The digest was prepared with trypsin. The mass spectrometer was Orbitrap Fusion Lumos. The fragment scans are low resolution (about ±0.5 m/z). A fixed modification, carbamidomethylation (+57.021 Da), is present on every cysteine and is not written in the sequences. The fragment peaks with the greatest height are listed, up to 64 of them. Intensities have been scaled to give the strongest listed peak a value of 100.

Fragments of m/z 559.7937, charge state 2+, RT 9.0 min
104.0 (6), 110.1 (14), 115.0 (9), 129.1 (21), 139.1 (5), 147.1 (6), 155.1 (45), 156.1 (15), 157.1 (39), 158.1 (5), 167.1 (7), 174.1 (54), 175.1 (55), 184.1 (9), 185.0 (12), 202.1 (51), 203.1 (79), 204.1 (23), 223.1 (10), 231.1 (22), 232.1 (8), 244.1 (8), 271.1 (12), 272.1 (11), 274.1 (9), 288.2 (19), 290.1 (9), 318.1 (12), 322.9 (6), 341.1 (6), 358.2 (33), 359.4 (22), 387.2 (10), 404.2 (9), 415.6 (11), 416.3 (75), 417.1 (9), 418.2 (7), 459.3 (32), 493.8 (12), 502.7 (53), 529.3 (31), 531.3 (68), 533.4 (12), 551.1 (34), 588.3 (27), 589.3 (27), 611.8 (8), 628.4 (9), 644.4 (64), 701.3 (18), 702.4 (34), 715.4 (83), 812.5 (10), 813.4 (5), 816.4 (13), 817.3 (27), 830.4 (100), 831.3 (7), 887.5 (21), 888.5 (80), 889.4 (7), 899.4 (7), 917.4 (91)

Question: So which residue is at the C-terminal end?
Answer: Arginine, written R.

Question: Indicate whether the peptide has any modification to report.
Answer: None.

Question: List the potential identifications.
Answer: NSLDTIATQR (99%)

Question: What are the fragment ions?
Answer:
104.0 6 none
110.1 14 none
115.0 9 none
129.1 21 none
139.1 5 none
147.1 6 none
155.1 45 none
156.1 15 none
157.1 39 y1-H2O
158.1 5 none
167.1 7 none
174.1 54 a2
175.1 55 y1
184.1 9 b2-H2O
185.0 12 b2-NH3
202.1 51 b2
203.1 79 none
204.1 23 none
223.1 10 none
231.1 22 none
232.1 8 none
244.1 8 none
271.1 12 none
272.1 11 none
274.1 9 none
288.2 19 none
290.1 9 none
318.1 12 none
322.9 6 none
341.1 6 none
358.2 33 none
359.4 22 none
387.2 10 y3-NH3
404.2 9 y3
415.6 11 none
416.3 75 none
417.1 9 none
418.2 7 none
459.3 32 y8++
493.8 12 none
502.7 53 y9++
529.3 31 none
531.3 68 b5
533.4 12 none
551.1 34 prec-H2O++
588.3 27 y5
589.3 27 none
611.8 8 none
628.4 9 none
644.4 64 b6
701.3 18 none
702.4 34 none
715.4 83 b7
812.5 10 none
813.4 5 none
816.4 13 b8
817.3 27 none
830.4 100 none
831.3 7 none
887.5 21 none
888.5 80 none
889.4 7 none
899.4 7 y8-H2O
917.4 91 y8

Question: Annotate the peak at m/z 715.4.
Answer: Peak m/z 715.4 -> b7: the first 7 residues (NSLDTIA), charge 1+.